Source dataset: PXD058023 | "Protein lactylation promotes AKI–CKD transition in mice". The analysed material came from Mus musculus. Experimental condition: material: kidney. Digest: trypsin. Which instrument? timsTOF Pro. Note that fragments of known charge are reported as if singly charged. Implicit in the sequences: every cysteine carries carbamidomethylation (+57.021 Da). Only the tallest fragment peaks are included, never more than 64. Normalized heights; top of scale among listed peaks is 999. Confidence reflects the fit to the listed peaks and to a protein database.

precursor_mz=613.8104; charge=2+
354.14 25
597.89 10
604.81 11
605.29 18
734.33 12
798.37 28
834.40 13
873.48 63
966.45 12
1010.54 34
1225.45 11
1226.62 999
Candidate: DTHPK[Lactyl]FPAGGK
Confidence: unlikely
Observed mass: 1225.606 Da
Peak labels:
354.14  b3
604.81  precursor-H2O 2+
605.29  precursor-NH3 2+
798.37  b6
873.48  y8
966.45  b8
1010.54  y9
1226.62  precursor